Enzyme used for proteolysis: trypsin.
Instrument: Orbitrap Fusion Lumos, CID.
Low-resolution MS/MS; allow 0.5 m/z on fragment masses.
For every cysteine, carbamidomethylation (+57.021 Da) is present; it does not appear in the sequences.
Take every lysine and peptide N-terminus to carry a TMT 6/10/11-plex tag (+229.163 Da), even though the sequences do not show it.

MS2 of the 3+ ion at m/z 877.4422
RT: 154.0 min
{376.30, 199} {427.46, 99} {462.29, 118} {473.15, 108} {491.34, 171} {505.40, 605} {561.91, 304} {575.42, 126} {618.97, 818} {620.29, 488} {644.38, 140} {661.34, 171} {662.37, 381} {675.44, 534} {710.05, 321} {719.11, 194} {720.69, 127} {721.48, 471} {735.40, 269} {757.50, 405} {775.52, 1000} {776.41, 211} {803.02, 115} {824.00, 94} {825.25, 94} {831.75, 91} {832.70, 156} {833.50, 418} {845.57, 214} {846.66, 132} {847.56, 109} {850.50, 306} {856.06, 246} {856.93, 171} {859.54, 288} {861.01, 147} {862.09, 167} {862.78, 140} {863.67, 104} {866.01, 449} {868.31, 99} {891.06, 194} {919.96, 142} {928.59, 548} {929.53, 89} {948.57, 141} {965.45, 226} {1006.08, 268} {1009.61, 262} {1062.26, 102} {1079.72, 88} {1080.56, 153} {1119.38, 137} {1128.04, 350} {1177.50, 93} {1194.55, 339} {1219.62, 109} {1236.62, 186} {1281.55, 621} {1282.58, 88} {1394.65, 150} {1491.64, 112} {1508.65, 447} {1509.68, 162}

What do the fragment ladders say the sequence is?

The neutral mass is 2629.305 Da for the 3+ precursor at m/z 877.4422.

The y ions, taken from the C-terminus, build up from water plus a proton (19.018):
y1 376.30: +357.28 = K(+229.16)
y2 491.34: +115.04 = D
y3 620.29: +128.95 = E
y4 735.40: +115.11 = D
y5 850.50: +115.10 = D
y6 965.45: +114.95 = D
y7 1080.56: +115.11 = D
y8 1194.55: +113.99 = N
y9 1281.55: +87.00 = S
y10 1394.65: +113.10 = L/I
y11 1508.65: +114.00 = N
From the final y ion to the whole peptide (MH+): 1121.66 = a gap that this step does not resolve

From the N-terminus, the b series, with one proton (1.007) as its origin:
b2 462.29: +461.28 = possibly M + T, after taking off the terminal +229.16
b3 575.42: +113.13 = L/I
b4 662.37: +86.95 = S
b5 775.52: +113.15 = L/I
b7 1009.61: +234.09 = possibly A + Y, or F + S, or H + P, or M(+15.99) + S
b9 1236.62: +227.01 = possibly A + R, or L/I + N, or Q + V

From b 1009.61, y 1508.65 and the neutral mass: 113.06 = L/I

Combined: [461.28]LSL[234.09]LNLSNDDDDEDK. These steps give only the mass of each gap. Read L as L or I.

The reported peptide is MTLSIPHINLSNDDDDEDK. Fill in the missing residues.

(+229.16)-MT accounts for the 461.28 gap (calc. 461.251).
PH accounts for the 234.09 gap (calc. 234.112).
Peptide mass: 2629.295 Da (calculated).

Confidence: 99%
Fragment assignments: 376.30 y1, 462.29 b2, 491.34 y2, 505.40 b7(2+), 561.91 b8(2+), 575.42 b3, 618.97 b9(2+), 620.29 y3, 644.38 b4-H2O, 662.37 b4, 675.44 b10(2+), 710.05 b11-H2O(2+), 719.11 b11(2+), 735.40 y4, 757.50 b5-H2O or y18(3+), 775.52 b5, 776.41 b5 iso1, 833.50 b13(2+), 850.50 y5, 891.06 b14(2+), 928.59 y14(2+), 948.57 b15(2+), 965.45 y6, 1006.08 b16(2+), 1009.61 b7, 1080.56 y7, 1128.04 b18(2+), 1177.50 y8-NH3, 1194.55 y8, 1236.62 b9, 1281.55 y9, 1282.58 y9 iso1, 1394.65 y10, 1491.64 y11-NH3, 1508.65 y11, 1509.68 y11 iso1